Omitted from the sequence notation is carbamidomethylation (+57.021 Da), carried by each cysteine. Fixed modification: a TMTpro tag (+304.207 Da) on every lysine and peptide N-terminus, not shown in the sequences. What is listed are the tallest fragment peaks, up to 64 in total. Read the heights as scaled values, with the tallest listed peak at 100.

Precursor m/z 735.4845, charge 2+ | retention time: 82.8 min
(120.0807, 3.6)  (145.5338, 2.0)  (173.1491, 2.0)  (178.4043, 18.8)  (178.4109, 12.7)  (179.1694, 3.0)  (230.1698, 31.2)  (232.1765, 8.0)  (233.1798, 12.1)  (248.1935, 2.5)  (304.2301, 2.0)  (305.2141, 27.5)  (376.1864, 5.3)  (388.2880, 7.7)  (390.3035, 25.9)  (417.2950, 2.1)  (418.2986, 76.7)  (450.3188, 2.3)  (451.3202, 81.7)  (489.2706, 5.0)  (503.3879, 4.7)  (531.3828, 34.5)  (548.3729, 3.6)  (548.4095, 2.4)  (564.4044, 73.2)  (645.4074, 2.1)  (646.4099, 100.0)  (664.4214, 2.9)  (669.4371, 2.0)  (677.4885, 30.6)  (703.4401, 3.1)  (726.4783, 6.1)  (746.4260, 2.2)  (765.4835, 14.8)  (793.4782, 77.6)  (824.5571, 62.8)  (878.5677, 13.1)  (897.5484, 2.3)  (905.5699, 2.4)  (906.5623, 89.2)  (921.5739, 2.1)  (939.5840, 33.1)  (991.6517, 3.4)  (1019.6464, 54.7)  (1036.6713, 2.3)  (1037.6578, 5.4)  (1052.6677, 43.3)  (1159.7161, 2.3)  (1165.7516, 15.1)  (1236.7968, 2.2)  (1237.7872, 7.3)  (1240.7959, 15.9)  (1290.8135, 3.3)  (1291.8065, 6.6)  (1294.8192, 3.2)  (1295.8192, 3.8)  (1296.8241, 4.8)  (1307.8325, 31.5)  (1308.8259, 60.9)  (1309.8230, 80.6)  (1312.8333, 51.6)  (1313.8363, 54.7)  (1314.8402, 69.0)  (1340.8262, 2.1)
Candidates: {"LLDFILK": "95%", "LLDFLIK": "5%"}
Molecular formula: C59[13C]14H122N10[15N]4O16; Calculated mass: 1468.9514 Da; Mass error: +2.0 ppm; Neutral mass: 1468.954 Da
Annotation for the leading candidate:
(120.0807, 3.6) [immonium F]  (145.5338, 2.0) [unknown]  (173.1491, 2.0) [unknown]  (178.4043, 18.8) [unknown]  (178.4109, 12.7) [unknown]  (179.1694, 3.0) [unknown]  (230.1698, 31.2) [unknown]  (232.1765, 8.0) [unknown]  (233.1798, 12.1) [unknown]  (248.1935, 2.5) [unknown]  (304.2301, 2.0) [unknown]  (305.2141, 27.5) [tag ion]  (376.1864, 5.3) [internal-LDF]  (388.2880, 7.7) [unknown]  (390.3035, 25.9) [a1]  (417.2950, 2.1) [unknown]  (418.2986, 76.7) [b1]  (450.3188, 2.3) [unknown]  (451.3202, 81.7) [y1]  (489.2706, 5.0) [internal-LDFI]  (503.3879, 4.7) [a2]  (531.3828, 34.5) [b2]  (548.3729, 3.6) [unknown]  (548.4095, 2.4) [unknown]  (564.4044, 73.2) [y2]  (645.4074, 2.1) [unknown]  (646.4099, 100.0) [b3]  (664.4214, 2.9) [unknown]  (669.4371, 2.0) [unknown]  (677.4885, 30.6) [y3]  (703.4401, 3.1) [unknown]  (726.4783, 6.1) [prec-H2O(2+)]  (746.4260, 2.2) [unknown]  (765.4835, 14.8) [a4]  (793.4782, 77.6) [b4]  (824.5571, 62.8) [y4]  (878.5677, 13.1) [a5]  (897.5484, 2.3) [unknown]  (905.5699, 2.4) [unknown]  (906.5623, 89.2) [b5]  (921.5739, 2.1) [y5-H2O]  (939.5840, 33.1) [y5]  (991.6517, 3.4) [a6]  (1019.6464, 54.7) [b6]  (1036.6713, 2.3) [unknown]  (1037.6578, 5.4) [unknown]  (1052.6677, 43.3) [y6]  (1159.7161, 2.3) [unknown]  (1165.7516, 15.1) [unknown]  (1236.7968, 2.2) [unknown]  (1237.7872, 7.3) [unknown]  (1240.7959, 15.9) [unknown]  (1290.8135, 3.3) [unknown]  (1291.8065, 6.6) [unknown]  (1294.8192, 3.2) [unknown]  (1295.8192, 3.8) [unknown]  (1296.8241, 4.8) [unknown]  (1307.8325, 31.5) [unknown]  (1308.8259, 60.9) [unknown]  (1309.8230, 80.6) [unknown]  (1312.8333, 51.6) [unknown]  (1313.8363, 54.7) [unknown]  (1314.8402, 69.0) [unknown]  (1340.8262, 2.1) [unknown]

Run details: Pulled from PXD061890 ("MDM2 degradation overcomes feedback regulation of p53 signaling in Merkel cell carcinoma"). Derived from Homo sapiens. Proteins were proteolysed with trypsin. Recorded with HCD fragmentation (instrument: Orbitrap Fusion Lumos).